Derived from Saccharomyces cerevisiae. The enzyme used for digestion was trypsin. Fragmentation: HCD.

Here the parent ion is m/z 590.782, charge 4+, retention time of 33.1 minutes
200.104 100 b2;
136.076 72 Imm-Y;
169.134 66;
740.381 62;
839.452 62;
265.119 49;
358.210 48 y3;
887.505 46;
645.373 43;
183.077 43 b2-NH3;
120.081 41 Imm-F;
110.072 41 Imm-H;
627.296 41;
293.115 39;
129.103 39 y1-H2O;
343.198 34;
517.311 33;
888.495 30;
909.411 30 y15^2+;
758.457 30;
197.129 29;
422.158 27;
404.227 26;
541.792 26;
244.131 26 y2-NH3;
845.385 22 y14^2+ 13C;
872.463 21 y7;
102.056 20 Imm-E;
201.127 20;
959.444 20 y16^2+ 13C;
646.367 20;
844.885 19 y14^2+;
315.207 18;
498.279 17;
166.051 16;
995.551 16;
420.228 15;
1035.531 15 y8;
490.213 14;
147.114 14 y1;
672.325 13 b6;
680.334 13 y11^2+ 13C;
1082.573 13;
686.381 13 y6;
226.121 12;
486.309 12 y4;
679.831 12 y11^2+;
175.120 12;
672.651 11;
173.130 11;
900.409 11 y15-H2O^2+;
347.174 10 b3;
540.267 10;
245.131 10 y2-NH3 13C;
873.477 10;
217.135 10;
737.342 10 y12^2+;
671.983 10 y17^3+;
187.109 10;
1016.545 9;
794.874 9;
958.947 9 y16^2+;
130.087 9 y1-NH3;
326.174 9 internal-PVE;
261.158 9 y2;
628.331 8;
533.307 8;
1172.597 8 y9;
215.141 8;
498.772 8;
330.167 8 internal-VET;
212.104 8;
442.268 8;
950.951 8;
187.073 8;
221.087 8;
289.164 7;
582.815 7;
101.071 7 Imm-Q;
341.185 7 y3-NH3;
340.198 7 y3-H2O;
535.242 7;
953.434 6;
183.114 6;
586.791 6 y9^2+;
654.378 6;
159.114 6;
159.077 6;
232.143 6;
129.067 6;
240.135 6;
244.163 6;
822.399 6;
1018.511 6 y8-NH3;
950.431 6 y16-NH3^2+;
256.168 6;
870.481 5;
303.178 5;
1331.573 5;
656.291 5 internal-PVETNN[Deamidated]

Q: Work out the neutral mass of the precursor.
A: From (m/z − 1.00728) × 4 we get 2359.099 Da.

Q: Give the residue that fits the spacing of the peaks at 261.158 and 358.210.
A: Taking the difference yields 97.052, in agreement with proline (P), residue mass 97.053.

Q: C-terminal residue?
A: K = lysine.

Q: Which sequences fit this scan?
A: AQFPVETNN[Deamidated]GEHYWAEKPNK (very likely)